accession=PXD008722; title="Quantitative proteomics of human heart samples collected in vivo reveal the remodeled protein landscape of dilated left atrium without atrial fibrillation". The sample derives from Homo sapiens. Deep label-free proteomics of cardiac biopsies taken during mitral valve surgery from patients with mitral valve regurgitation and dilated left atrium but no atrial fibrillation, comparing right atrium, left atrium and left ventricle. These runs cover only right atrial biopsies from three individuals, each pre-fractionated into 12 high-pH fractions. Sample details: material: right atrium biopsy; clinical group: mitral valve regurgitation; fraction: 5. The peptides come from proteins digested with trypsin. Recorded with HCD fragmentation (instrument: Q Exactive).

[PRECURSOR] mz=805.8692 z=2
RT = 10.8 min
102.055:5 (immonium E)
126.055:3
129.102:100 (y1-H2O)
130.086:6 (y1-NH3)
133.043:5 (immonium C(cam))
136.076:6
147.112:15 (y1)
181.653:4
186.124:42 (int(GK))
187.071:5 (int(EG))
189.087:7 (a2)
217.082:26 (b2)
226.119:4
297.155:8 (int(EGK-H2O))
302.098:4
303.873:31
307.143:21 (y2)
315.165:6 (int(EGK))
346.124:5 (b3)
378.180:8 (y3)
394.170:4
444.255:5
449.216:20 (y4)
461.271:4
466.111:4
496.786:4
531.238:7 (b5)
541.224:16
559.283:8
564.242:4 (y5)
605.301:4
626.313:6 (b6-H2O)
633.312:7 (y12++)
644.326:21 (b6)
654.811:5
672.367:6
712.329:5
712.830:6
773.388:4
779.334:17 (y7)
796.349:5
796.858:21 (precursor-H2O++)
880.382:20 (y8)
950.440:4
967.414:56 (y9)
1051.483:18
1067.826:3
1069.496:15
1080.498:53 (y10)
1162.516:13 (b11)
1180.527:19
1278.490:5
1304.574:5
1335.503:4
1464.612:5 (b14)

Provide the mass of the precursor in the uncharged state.
1609.724 Da = 2 × (m/z − 1.00728).

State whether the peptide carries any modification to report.
Yes: carbamidomethylation on C14.

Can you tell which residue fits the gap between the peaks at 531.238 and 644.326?
Gap: 113.088 | Match: leucine or isoleucine (L/I) | Residue mass: 113.084

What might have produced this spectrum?
SEEGKLSTSQDAAC[Carbamidomethyl]K
How sure: almost certain

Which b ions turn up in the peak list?
b2, b3, b5, b6, b11 and b14.

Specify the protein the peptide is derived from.
Serine/threonine-protein phosphatase 6 regulatory subunit 3 (PPP6R3, Q5H9R7), residues 817 to 831.